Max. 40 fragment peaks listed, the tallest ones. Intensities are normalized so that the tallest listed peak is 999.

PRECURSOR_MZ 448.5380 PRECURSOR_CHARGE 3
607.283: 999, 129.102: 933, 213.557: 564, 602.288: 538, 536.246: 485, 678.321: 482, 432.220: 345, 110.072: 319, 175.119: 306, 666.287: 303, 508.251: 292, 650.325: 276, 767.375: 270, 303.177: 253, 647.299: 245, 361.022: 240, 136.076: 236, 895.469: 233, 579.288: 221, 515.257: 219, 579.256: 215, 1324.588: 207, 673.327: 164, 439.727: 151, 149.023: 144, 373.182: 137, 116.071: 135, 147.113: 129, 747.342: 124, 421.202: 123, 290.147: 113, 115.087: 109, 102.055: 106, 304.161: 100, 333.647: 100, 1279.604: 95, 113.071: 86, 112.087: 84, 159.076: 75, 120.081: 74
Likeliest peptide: (pyro)-QGLSHTADM(ox)QTR
Certainty: 0.80
Lower-ranked matches: something else (confidence 0.20)
Observed mass: 1342.592 Da
Fragment assignments:
607.283: 999 (b6+), 129.102: 933 (none), 213.557: 564 (none), 602.288: 538 (y5-CH4SO+), 536.246: 485 (none), 678.321: 482 (b7+), 432.220: 345 (none), 110.072: 319 (immonium H), 175.119: 306 (y1+), 666.287: 303 (y5+), 508.251: 292 (none), 650.325: 276 (a7+), 767.375: 270 (none), 303.177: 253 (none), 647.299: 245 (none), 361.022: 240 (none), 136.076: 236 (none), 895.469: 233 (none), 579.288: 221 (a6+), 515.257: 219 (none), 579.256: 215 (none), 1324.588: 207 (none), 673.327: 164 (y6-CH4SO+), 439.727: 151 (none), 149.023: 144 (none), 373.182: 137 (none), 116.071: 135 (none), 147.113: 129 (none), 747.342: 124 (none), 421.202: 123 (none), 290.147: 113 (none), 115.087: 109 (none), 102.055: 106 (none), 304.161: 100 (none), 333.647: 100 (y5++), 1279.604: 95 (none), 113.071: 86 (none), 112.087: 84 (immonium R-NH3), 159.076: 75 (none), 120.081: 74 (none)

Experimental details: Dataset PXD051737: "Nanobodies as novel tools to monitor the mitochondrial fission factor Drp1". This sample is of Homo sapiens origin. The sample: strain: HEK293; material: cell lysate pull-down (bound fraction); extract: nanotrap immunoprecipitation. The protease here was trypsin. Data were collected on Q Exactive HF. Where isotope peaks gave a fragment's charge, it was converted to its singly charged m/z.